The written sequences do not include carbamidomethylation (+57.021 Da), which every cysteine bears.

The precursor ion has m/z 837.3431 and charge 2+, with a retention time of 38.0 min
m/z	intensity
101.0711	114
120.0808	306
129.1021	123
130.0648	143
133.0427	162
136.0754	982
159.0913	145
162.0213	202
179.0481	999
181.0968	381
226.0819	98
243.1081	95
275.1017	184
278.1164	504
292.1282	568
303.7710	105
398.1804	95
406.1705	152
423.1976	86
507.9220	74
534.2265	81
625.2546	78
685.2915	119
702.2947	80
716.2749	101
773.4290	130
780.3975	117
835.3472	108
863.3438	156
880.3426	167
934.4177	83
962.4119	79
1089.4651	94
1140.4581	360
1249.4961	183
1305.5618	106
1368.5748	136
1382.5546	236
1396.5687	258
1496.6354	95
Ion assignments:
y1 +C 179.0481
y2 +V 278.1164
y7 880.3426
y9 +PY 1140.4581
y11 +NQ 1382.5546
b2 +YQ 292.1282
b3 +N 406.1705
b4 +Q 534.2265
b9 1089.4651
b10 +C 1249.4961
b10++ 625.2546
b11 +F 1396.5687
b2-NH3 275.1017
a11 1368.5748
QN internal 243.1081
PYH internal 398.1804
PYHGTC internal 716.2749
imm Q 101.0711
imm F 120.0808
imm C(cam) 133.0427
imm Y 136.0754
Ranked matches: {"YQNQPYHGTCFVC": "99%"}
Formula: C73H100N20O22S2 | Bonds covered: 8 of 12

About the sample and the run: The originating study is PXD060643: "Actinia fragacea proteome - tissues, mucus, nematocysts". The specimen is from Actinia fragacea. Conditions of this sample: material: nematocysts; extract: SDT buffer protein extract, trypsin digest. enzyme=trypsin. Instrument = Q Exactive HF.